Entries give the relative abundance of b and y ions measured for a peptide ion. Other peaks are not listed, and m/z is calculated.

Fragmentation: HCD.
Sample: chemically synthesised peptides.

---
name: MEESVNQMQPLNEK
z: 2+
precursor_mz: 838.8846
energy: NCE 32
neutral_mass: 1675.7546
mz: [147.113,261.090,276.155,390.133,390.198,477.165,503.282,576.233,600.335,690.276,728.394,818.335,859.434,949.375,987.493,1077.434,1101.536,1200.604,1287.636,1416.679]
RelativeIntensity: [6,35,6,14,22,8,5,2,100,2,6,4,16,2,6,1,26,5,6,4]
label: ["y_1","b_2","y_2","b_3","y_3","b_4","y_4","b_5","y_5","b_6","y_6","b_7","y_7","b_8","y_8","b_9","y_9","y_10","y_11","y_12"]

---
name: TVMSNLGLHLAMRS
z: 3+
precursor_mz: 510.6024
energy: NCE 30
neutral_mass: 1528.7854
mz: [106.050,201.123,262.151,357.689,393.191,442.742,464.229,499.284,556.306,577.313,599.822,665.342,714.372,714.876,827.456,884.477,997.561]
RelativeIntensity: [5,32,3,6,3,6,13,5,14,13,39,100,20,3,6,24,4]
label: ["y_1","b_2","y_2","y_6++","y_3","y_8++","y_4","y_9++","y_10++","y_5","y_11++","y_12++","y_6","y_13++","y_7","y_8","y_9"]

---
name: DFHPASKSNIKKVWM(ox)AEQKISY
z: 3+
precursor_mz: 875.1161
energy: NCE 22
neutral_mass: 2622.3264
mz: [269.113,400.162,613.320,677.367,699.858,726.902,819.941,820.447,993.499,1057.528,1112.593,1121.576]
RelativeIntensity: [9,89,10,16,7,22,15,9,12,20,100,19]
label: ["y_2","b_3","b_11++","b_12++","y_11++","b_13++","b_14++","y_13++","b_17++","b_18++","y_19++","b_19++"]

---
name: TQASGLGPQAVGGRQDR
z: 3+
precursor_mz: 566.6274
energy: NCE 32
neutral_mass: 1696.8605
mz: [175.119,230.114,301.151,388.183,542.286,570.797,627.339,655.850,699.366,734.884]
RelativeIntensity: [6,29,6,1,7,25,8,20,44,100]
label: ["y_1","b_2","b_3","b_4","y_10++","y_11++","y_12++","y_13++","y_14++","y_15++"]